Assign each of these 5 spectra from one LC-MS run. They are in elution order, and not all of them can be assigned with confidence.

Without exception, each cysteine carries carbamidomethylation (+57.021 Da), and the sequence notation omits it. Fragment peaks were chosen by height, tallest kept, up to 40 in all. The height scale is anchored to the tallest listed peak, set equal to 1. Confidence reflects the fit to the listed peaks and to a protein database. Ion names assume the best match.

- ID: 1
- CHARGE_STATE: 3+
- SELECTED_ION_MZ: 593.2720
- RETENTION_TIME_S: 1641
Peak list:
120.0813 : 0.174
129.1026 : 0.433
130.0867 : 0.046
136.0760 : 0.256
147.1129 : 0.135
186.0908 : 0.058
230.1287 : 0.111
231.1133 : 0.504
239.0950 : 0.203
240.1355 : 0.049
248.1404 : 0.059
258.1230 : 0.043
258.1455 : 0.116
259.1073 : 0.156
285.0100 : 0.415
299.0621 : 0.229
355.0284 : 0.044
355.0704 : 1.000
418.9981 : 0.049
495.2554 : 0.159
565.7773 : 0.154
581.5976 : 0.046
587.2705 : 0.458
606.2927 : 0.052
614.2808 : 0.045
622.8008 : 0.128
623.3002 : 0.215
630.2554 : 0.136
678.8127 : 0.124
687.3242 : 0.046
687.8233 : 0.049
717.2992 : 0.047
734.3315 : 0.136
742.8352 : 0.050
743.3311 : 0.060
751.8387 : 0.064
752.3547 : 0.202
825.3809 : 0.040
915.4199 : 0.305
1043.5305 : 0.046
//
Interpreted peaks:
* 147.1129 = y1 +K
* 495.2554 = y4 +GYQ
* 752.3547 = y6 +EQ
* 915.4199 = y7 +Y
* 1043.5305 = y8 +K
* 565.7773 = y9^2+ +S
* 622.8008 = y10^2+ +N
* 687.3242 = y11^2+ +Q(+0.98)
* 751.8387 = y12^2+ +E
* 825.3809 = y13^2+ +F
* 129.1026 = y1-18
* 130.0867 = y1-17
* 258.1455 = y2-17
* 606.2927 = y5-17
* 614.2808 = y10-17^2+
* 678.8127 = y11-17^2+
* 742.8352 = y12-18^2+
* 258.1230 = b2-18
* 259.1073 = b2-17
* 630.2554 = b5-18
* 743.3311 = b12-18^2+
* 248.1404 = a2
* 587.2705 = p-18^3+
* 120.0813 = immonium F
* 136.0760 = immonium Y
* 687.8233 = y11^2+ isotope
Possible peptides:
1. QFEQ(+0.98)NSKYEQGYQK: favoured, 70%
2. QFEQN(+0.98)SKYEQGYQK: outside chance, 30%
Observed mass: 1776.794 Da

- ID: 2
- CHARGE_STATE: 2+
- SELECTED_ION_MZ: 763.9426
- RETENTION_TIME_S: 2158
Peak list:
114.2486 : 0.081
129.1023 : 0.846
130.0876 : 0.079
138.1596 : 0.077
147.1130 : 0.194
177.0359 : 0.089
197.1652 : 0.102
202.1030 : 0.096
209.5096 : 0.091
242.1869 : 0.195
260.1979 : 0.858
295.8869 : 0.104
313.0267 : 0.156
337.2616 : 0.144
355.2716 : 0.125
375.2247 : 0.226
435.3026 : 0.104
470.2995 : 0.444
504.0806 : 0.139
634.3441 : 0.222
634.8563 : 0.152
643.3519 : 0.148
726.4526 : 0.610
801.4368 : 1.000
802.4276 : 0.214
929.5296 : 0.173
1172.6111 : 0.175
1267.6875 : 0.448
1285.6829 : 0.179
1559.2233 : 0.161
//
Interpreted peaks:
* 147.1130 = y1 +K
* 260.1979 = y2 +L
* 375.2247 = y3 +D
* 801.4368 = y7
* 929.5296 = y8 +K
* 1172.6111 = y10 +DQ
* 1285.6829 = y11 +L
* 643.3519 = y11^2+
* 242.1869 = b2 +KL
* 355.2716 = b3 +L
* 470.2995 = b4 +D
* 726.4526 = b6 +QK
* 1267.6875 = b11
* 634.3441 = b11^2+
* 129.1023 = y1-18
* 130.0876 = y1-17
* 337.2616 = b3-18
Possible peptides:
1. KLLDQKPSLEDLK: secure, 99%
Modifications: none | Precursor mass error: -0.6 ppm | Observed mass: 1525.871 Da

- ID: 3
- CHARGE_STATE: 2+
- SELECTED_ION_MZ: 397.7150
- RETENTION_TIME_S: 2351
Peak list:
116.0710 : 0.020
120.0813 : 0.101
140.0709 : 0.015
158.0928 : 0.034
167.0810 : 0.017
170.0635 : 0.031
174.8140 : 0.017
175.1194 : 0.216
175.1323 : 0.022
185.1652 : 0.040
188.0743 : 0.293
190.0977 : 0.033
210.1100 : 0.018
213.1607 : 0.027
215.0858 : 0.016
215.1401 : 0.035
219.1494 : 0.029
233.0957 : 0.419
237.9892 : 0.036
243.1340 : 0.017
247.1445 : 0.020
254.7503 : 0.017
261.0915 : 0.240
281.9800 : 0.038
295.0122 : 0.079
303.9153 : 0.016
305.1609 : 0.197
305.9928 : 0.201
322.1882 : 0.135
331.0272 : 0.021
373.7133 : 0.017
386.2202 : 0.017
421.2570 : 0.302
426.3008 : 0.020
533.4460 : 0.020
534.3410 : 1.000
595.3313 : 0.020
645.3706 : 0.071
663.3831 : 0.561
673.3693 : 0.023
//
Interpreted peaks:
* 175.1194 = y1 +R
* 322.1882 = y2 +F
* 421.2570 = y3 +V
* 534.3410 = y4 +I
* 663.3831 = y5 +E
* 261.0915 = b2 +ME
* 158.0928 = y1-17
* 305.1609 = y2-17
* 645.3706 = y5-18
* 233.0957 = a2
* 185.1652 = IV-28 internal
* 213.1607 = IV internal
* 215.1401 = EI-28 internal
* 219.1494 = VF-28 internal
* 243.1340 = EI internal
* 247.1445 = VF internal
* 120.0813 = immonium F
Possible peptides:
1. MEIVFR: probable, 95%
Modifications: none | Precursor mass error: -0.2 ppm | Observed mass: 793.415 Da

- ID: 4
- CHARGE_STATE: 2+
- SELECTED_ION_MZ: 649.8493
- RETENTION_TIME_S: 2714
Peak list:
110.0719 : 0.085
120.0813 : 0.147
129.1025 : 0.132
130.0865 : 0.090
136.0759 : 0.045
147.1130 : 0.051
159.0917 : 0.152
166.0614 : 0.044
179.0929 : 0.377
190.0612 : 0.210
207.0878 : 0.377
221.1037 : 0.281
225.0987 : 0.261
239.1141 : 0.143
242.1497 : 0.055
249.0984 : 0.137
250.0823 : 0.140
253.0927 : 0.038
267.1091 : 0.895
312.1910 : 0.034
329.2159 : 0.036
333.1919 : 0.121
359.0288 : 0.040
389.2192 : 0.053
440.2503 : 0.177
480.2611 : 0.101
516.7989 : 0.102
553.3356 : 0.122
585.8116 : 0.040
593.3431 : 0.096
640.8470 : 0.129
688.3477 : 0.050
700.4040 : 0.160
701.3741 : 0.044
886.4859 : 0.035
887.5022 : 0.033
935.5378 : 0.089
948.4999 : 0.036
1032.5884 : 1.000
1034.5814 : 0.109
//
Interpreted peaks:
* 147.1130 = y1 +K
* 333.1919 = y2 +W
* 480.2611 = y3 +F
* 593.3431 = y4 +L
* 935.5378 = y7 +TIQ
* 1032.5884 = y8 +P
* 516.7989 = y8^2+
* 267.1091 = b2 +(+42.01)-SH
* 129.1025 = y1-18
* 130.0865 = y1-17
* 249.0984 = b2-18
* 688.3477 = b6-18
* 948.4999 = b8-18
* 239.1141 = a2
* 640.8470 = p-18^2+
* 242.1497 = IQ internal
* 312.1910 = PTI internal
* 389.2192 = QLF internal
* 440.2503 = PTIQ internal
* 553.3356 = PTIQL internal
* 700.4040 = PTIQLF internal
* 110.0719 = immonium H
* 120.0813 = immonium F
* 159.0917 = immonium W
Possible peptides:
1. (+42.01)-SHPTIQLFWK: secure, 99%
Modifications: acetylation on the N-terminus | Precursor mass error: +1.6 ppm | Observed mass: 1297.684 Da

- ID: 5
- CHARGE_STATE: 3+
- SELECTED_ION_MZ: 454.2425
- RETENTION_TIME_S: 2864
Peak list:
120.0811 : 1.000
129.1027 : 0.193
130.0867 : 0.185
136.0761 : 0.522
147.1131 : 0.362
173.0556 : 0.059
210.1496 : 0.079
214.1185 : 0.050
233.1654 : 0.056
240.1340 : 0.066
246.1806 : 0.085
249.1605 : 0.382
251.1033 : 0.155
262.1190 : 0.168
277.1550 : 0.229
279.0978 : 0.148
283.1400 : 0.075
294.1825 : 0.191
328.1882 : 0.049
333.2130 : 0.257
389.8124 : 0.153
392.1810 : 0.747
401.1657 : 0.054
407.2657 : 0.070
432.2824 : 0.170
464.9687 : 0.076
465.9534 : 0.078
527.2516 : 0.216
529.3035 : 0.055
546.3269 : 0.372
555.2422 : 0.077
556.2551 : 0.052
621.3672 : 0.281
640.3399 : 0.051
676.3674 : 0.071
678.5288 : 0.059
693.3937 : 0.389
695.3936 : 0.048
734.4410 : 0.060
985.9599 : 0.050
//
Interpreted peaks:
* 147.1131 = y1 +K
* 246.1806 = y2 +V
* 333.2130 = y3 +S
* 432.2824 = y4 +V
* 546.3269 = y5 +N
* 693.3937 = y6 +F
* 277.1550 = b2 +YI
* 392.1810 = b3 +D
* 555.2422 = b4 +Y
* 129.1027 = y1-18
* 130.0867 = y1-17
* 529.3035 = y5-17
* 676.3674 = y6-17
* 249.1605 = a2
* 527.2516 = a4
* 214.1185 = NV internal
* 251.1033 = DY-28 internal
* 262.1190 = FN internal
* 279.0978 = DY internal
* 120.0811 = immonium F
* 136.0761 = immonium Y
Possible peptides:
1. YIDYIFNVSVK: secure, 99%
Modifications: none | Precursor mass error: -1.3 ppm | Observed mass: 1359.706 Da

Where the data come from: The sample material stems from Homo sapiens. Proteolysis was carried out with trypsin. These are HCD spectra.